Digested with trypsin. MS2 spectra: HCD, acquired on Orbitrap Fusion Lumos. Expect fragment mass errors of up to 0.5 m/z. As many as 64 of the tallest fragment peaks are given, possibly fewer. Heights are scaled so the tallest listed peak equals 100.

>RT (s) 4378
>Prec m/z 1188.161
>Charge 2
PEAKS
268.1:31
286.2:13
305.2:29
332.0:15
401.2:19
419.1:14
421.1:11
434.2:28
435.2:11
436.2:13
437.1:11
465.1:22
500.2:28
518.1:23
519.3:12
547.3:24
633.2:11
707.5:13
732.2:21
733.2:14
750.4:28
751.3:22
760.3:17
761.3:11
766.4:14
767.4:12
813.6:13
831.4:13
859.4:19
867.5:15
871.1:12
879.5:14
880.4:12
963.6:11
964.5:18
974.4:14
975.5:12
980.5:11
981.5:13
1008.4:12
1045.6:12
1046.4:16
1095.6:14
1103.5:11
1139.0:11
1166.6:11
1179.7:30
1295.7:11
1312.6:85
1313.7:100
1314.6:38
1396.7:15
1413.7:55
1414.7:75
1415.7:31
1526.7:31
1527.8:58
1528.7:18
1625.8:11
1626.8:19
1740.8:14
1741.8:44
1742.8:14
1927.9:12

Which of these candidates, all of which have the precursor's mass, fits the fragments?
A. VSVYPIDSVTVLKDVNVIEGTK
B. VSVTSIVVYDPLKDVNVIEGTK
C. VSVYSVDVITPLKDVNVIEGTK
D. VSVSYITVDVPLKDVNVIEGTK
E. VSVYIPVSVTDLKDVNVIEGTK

C, VSVYSVDVITPLKDVNVIEGTK. For the b and y ions, the match counts are 12 for A, 10 for B, 19 for C, 15 for D and 11 for E.

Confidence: 99%
Fragment annotation:
ion	m/z
y3	305.2
y4	434.2
y5	547.3
y7	760.3
y8	859.4
y9	974.4
y12	1312.6
y13	1413.7
y13²⁺	707.5
y14	1526.7
y15	1625.8
y15²⁺	813.6
y16	1740.8
y16²⁺	871.1
b3	286.2
b7	750.4
y12-NH3	1295.7
y13-NH3	1396.7
b3-H2O	268.1
b5-H2O	518.1
b7-H2O	732.2
b8-H2O	831.4
a4	421.1
y19²⁺ or b10-H2O	1045.6
y4 M+1	435.2
y7 M+1	761.3